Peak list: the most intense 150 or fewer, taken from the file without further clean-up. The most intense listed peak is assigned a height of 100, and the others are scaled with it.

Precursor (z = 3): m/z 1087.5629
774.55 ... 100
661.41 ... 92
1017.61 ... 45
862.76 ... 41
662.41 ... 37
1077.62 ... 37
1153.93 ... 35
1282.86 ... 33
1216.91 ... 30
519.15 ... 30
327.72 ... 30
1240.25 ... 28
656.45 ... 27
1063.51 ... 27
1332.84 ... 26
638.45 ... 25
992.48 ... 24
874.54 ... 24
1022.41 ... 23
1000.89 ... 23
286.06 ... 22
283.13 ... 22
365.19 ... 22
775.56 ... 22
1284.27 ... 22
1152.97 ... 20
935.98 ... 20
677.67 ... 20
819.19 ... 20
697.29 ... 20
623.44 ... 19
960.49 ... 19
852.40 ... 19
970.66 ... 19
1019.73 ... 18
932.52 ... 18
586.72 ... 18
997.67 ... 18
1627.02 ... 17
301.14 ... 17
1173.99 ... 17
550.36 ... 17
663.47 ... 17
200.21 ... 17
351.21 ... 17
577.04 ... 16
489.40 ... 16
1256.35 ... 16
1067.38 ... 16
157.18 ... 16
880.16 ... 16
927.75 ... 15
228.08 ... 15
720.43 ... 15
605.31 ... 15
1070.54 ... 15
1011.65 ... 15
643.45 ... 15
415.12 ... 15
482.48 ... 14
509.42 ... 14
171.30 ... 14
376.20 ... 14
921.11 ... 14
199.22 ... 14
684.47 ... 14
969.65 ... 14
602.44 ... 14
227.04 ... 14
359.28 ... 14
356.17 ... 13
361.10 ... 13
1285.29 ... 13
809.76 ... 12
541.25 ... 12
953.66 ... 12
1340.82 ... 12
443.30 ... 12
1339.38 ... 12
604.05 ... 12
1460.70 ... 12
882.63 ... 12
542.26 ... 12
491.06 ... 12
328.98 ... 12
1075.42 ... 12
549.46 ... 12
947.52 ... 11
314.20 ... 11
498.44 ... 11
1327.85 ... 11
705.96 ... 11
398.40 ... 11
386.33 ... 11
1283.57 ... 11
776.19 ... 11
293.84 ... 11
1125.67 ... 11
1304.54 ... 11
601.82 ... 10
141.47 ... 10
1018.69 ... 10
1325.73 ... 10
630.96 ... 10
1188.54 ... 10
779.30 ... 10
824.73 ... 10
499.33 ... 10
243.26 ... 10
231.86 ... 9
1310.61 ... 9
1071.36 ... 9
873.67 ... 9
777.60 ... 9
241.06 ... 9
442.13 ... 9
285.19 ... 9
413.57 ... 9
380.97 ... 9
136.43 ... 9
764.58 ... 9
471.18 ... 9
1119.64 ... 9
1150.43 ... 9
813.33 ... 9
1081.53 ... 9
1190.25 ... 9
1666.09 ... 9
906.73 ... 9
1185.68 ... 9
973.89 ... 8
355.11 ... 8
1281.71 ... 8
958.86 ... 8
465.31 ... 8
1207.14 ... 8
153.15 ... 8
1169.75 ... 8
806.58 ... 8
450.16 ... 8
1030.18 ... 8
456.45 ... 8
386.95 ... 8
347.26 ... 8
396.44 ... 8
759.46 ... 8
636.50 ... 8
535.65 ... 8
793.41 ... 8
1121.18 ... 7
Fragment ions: {"301.14": "b4", "376.20": "y3", "396.44": "b5-H2O", "489.40": "y4", "509.42": "b6-H2O or y10^2+", "638.45": "b7-H2O", "656.45": "b7", "661.41": "y6", "662.41": "y6 M+1", "774.55": "y7", "775.56": "y7 M+1", "813.33": "b16^2+", "819.19": "y15^2+", "862.76": "y16^2+", "873.67": "y8", "960.49": "y9", "1017.61": "y10", "1018.69": "y10 M+1", "1281.71": "y12"}
Sequences that fit: {"GGSVLLEPVMKVEVVSPEEYTGSVIGDLNSR": "99%"}
Modified residues: none; Matched intensity: 23%; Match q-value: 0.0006; From protein: Elongation factor G (fusA, A9W4P8); Organism: Methylorubrum extorquens

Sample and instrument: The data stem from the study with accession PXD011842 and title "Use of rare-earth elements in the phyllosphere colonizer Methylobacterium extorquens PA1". The sample comes from Methylorubrum extorquens PA1. Sample details: strain: PA1; material: bacterial cells. Cleavage enzyme: trypsin. How were the spectra acquired? On Orbitrap Fusion, using HCD. Fragment masses are of low resolution, good to about 0.5 m/z.